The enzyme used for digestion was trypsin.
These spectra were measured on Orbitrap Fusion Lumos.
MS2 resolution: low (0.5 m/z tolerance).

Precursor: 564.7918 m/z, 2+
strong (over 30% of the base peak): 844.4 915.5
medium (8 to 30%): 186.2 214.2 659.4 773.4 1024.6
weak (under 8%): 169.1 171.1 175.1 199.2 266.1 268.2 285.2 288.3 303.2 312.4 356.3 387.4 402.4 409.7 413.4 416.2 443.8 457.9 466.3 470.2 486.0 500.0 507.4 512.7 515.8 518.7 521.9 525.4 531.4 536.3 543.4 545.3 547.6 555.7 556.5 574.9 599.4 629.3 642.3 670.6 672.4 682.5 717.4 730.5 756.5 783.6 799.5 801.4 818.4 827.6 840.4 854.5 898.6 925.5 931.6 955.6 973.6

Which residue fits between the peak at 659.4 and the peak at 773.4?
The spacing comes out at 114.0. That corresponds to asparagine (N), residue mass 114.0.

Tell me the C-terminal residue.
Arginine (R).

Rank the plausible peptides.
NVAANNELGAR, probability 99%

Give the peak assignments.
915.5 y9 | 844.4 y8 | 186.2 a2 | 773.4 y7 | 214.2 b2 | 659.4 y6 | 898.6 y9-17 | 416.2 y4 | 545.3 y5 | 175.1 y1 | 756.5 y7-17 | 387.4 y7^2 | 303.2 y3

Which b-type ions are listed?
b2.